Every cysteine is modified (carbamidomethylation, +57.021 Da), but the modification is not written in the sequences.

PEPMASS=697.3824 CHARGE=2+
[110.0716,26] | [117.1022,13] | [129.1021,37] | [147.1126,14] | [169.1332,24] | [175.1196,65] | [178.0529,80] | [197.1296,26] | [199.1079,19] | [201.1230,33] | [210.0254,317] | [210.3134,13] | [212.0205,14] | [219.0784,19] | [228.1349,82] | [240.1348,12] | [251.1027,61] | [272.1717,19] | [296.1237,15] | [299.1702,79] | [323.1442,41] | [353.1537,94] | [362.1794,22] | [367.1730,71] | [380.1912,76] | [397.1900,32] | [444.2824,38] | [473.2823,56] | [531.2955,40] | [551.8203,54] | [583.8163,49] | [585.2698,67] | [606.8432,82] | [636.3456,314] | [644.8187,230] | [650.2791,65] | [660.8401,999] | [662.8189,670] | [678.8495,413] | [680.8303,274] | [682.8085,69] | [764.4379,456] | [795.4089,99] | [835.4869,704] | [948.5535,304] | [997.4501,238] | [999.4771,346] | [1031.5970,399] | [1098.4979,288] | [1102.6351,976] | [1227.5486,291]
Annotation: 175.1196 y1 +R; 473.2823 y4 +ANL; 636.3456 y5 +Y; 764.4379 y6 +K; 835.4869 y7 +A; 948.5535 y8 +I; 583.8163 y10²⁺ +AM(+15.99); 228.1349 b2 +VQ; 299.1702 b3 +A; 1031.5970 y9-CH4SO; 1102.6351 y10-CH4SO; 551.8203 y10-CH4SO²⁺
What it could be:
* VQAM(+15.99)IAKYANLR | 99%
Intensity explained: 40%
Bond coverage: 8 of 11
Observed mass: 1392.750 Da
Order not shown by the fragments: V1-Q2, A9-L11

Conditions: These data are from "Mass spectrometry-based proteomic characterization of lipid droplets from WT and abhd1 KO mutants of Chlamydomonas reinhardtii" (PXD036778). Sample from Chlamydomonas reinhardtii. Sample details: material: isolated lipid droplets; treatment: nitrogen starvation; genotype: abhd1-2 knockout. Proteolysis: trypsin. Note that the instrument was Q Exactive HF.